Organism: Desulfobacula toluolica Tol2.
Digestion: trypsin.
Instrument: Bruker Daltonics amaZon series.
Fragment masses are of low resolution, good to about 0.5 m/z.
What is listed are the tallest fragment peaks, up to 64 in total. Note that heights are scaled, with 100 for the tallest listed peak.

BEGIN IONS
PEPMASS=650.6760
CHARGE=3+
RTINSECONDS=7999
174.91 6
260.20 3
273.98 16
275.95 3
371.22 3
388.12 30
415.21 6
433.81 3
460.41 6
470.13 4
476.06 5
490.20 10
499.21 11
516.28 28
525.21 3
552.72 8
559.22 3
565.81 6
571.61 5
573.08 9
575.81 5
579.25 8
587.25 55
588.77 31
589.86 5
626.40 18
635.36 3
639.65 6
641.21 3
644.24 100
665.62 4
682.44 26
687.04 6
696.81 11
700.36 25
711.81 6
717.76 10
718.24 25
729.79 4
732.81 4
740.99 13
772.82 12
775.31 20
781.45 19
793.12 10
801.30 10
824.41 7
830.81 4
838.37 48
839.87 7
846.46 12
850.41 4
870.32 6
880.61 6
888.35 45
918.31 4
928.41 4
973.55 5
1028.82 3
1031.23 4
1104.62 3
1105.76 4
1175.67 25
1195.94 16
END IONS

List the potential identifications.
FQIPITTTAMAMGAQNVR
Probability: 99%

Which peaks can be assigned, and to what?
y1 174.91
y2 273.98
b2 275.95
y3 388.12
y4-NH3 499.21
y4 516.28
b10^2+ 552.72
b11-H2O^2+ 579.25
y5 587.25
b11^2+ 588.77
y6 644.24
b13^2+ or b6-H2O 682.44
b6 700.36
b14^2+ 718.24
y14^2+ 732.81
y7 775.31
y15^2+ 781.45
b7 801.30
y16^2+ 838.37
y8 846.46
b17^2+ 888.35
b9 973.55
b10 1104.62
b11 1175.67

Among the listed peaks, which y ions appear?
y1, y2, y3, y4, y5, y6, y7, y8, y14, y15 and y16.

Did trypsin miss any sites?
The peptide contains none.

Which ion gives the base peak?
m/z 644.24 represents y6, namely the last 6 residues (GAQNVR), charge 1+.

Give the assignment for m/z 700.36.
Assignment for m/z 700.36: b6, i.e. the first 6 residues (FQIPIT), charge 1+.